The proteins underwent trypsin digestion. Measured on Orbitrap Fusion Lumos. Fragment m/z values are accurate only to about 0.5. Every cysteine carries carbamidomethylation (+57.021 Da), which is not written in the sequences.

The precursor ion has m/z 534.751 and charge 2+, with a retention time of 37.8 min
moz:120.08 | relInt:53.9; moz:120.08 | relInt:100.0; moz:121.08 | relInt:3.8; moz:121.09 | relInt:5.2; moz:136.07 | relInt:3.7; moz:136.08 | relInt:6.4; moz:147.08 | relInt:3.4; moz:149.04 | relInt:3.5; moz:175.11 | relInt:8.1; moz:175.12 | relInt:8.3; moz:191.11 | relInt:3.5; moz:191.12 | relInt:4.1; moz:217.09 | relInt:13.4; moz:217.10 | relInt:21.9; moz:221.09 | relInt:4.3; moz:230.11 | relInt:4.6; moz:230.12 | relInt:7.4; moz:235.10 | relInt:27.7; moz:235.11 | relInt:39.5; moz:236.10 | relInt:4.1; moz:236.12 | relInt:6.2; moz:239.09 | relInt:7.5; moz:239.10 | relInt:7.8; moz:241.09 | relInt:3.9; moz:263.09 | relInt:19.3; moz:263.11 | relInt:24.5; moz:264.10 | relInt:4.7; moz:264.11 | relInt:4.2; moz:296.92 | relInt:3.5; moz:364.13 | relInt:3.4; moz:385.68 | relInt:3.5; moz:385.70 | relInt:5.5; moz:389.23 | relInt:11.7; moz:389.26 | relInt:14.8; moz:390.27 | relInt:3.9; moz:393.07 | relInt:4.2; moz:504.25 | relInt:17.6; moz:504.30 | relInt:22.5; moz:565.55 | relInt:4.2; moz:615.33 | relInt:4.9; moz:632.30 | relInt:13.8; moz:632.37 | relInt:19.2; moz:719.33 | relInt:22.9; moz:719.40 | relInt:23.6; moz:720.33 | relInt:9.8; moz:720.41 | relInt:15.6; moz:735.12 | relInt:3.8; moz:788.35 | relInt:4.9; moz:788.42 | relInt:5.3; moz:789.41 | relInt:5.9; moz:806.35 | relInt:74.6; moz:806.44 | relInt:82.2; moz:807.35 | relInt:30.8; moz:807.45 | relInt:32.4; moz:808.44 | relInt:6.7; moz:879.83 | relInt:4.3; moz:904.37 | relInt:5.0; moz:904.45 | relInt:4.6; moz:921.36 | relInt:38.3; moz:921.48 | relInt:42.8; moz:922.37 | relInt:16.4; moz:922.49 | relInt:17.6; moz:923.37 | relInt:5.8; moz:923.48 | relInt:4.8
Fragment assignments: 806.44 y7, 921.48 y8, 235.11 a2, 807.35 y7 M+1, 263.11 b2, 719.40 y6, 504.30 y4, 632.37 y5, 922.37 y8 M+1, 389.26 y3, 720.33 y6 M+1, 175.12 y1, 789.41 y7-NH3, 788.42 y7-H2O, 904.37 y8-NH3, 615.33 y5-NH3, 390.27 y3 M+1
What it could be:
* FDSSQDLTR (99%)
Modified residues: none | Molecular formula: C44H69N13O18 | Calculated mass: 1067.4884 Da | Explained intensity: 36%